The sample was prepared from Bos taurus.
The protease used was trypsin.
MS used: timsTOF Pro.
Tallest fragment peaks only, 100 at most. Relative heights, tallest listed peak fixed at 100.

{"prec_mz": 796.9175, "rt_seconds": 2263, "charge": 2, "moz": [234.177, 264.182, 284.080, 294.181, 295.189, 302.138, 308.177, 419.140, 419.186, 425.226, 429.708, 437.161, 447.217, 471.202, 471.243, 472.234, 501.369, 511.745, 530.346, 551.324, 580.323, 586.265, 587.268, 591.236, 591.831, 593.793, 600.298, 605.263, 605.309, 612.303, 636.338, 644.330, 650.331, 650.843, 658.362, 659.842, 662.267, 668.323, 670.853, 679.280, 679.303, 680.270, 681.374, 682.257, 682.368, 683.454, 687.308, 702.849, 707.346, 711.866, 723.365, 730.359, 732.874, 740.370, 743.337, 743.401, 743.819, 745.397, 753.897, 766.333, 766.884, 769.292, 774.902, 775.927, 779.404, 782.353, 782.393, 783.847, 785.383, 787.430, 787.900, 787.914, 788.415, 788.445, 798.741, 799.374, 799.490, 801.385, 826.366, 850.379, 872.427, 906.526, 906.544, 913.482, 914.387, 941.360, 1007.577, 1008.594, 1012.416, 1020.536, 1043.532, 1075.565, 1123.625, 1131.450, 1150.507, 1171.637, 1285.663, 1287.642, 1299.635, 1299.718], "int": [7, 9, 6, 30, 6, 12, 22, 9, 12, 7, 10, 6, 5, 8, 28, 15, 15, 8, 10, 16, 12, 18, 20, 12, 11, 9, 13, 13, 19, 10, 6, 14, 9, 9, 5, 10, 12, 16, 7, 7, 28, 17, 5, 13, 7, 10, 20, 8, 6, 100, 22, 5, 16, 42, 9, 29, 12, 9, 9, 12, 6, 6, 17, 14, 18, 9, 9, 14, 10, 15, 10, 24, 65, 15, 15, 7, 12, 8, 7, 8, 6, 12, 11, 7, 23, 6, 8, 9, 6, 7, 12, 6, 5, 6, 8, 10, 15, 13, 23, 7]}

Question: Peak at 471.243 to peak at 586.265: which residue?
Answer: Gap of 115.022 observed, consistent with residue mass 115.027 for aspartate (D).

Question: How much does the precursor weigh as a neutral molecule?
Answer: Mass (neutral) 1591.820 Da, computed as (m/z − 1.00728) × 2.

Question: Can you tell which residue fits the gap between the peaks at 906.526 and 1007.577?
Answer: Here the gap is 101.051, a match for threonine (T) with its residue mass of 101.048.

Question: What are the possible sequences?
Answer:
- LGHYDTLIQ(+0.98)KEFK (confidence 0.98)

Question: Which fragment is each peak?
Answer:
* 711.866 = y11++
* 788.415 = precursor-NH3++
* 740.370 = y12++
* 294.181 = y2+
* 471.243 = b4+
* 787.914 = precursor-H2O++
* 1299.635 = b11+
* 308.177 = b3+
* 687.308 = b6+
* 586.265 = b5+
* 551.324 = y4+
* 1285.663 = y10+
* 906.526 = y7+
* 650.331 = b11++
* 782.393 = b7-H2O+
* 702.849 = y11-H2O++
* 1007.577 = y8+
* 913.482 = b8+

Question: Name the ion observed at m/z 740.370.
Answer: m/z: 740.370 | Ion: y12++ | Description: the last 12 residues (GHYDTLIQKEFK), charge 2+

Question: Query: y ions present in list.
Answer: y2, y4, y7, y8, y10, y11 and y12.

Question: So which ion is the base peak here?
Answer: Peak at m/z 711.866, assigned y11++: the last 11 residues (HYDTLIQKEFK), charge 2+.